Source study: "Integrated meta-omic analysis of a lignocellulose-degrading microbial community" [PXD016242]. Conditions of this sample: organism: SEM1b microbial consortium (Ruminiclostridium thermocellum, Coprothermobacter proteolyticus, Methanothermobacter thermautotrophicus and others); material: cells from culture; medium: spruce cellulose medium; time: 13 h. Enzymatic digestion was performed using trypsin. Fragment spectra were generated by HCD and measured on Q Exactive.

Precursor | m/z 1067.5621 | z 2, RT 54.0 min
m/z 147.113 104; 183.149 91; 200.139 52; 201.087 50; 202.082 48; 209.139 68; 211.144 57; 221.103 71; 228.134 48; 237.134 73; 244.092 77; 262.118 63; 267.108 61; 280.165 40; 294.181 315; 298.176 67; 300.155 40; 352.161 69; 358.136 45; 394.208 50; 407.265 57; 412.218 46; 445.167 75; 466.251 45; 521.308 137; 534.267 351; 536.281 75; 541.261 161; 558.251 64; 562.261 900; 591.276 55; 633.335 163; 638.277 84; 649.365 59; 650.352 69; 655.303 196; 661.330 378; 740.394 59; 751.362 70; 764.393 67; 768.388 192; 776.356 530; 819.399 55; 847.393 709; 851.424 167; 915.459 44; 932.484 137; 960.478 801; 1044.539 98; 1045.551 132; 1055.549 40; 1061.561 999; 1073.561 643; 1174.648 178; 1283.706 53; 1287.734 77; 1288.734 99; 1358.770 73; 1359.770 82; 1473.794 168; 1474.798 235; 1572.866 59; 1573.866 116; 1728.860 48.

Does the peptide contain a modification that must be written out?
Yes, the peptide bears cyclisation to pyroglutamate on the N-terminus.

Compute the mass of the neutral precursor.
By the relation M = (m/z − 1.00728) × 2, M is 2133.110 Da.

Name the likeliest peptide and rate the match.
(pyro)-QLAEHVDALIPISNENIFK 0.99

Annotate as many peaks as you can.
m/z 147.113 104 y1; 183.149 91 int IP-CO; 200.139 52 int NI-CO; 201.087 50 int AE; 202.082 48 int SN; 209.139 68 int HV-CO; 211.144 57 int IP; 221.103 71 none; 228.134 48 int NI; 237.134 73 int HV; 244.092 77 int NE; 262.118 63 none; 267.108 61 int EH; 280.165 40 int PIS-H2O; 294.181 315 y2; 298.176 67 int PIS; 300.155 40 int DAL; 352.161 69 int HVD; 358.136 45 int NEN; 394.208 50 none; 407.265 57 y3; 412.218 46 int PISN; 445.167 75 int SNEN; 466.251 45 none; 521.308 137 y4; 534.267 351 a5; 536.281 75 none; 541.261 161 int PISNE; 558.251 64 none; 562.261 900 b5; 591.276 55 none; 633.335 163 a6; 638.277 84 none; 649.365 59 none; 650.352 69 y5; 655.303 196 int PISNEN; 661.330 378 b6; 740.394 59 none; 751.362 70 none; 764.393 67 y6; 768.388 192 none; 776.356 530 b7; 819.399 55 a8; 847.393 709 b8; 851.424 167 y7; 915.459 44 none; 932.484 137 a9; 960.478 801 b9; 1044.539 98 y9-NH3; 1045.551 132 none; 1055.549 40 b10-H2O; 1061.561 999 y9; 1073.561 643 b10; 1174.648 178 y10; 1283.706 53 b12; 1287.734 77 y11; 1288.734 99 y11 M+1; 1358.770 73 y12; 1359.770 82 y12 M+1; 1473.794 168 y13; 1474.798 235 y13 M+1; 1572.866 59 y14; 1573.866 116 none; 1728.860 48 none.

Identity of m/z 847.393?
m/z 847.393 = b8; the first 8 residues (QLAEHVDA), charge 1+.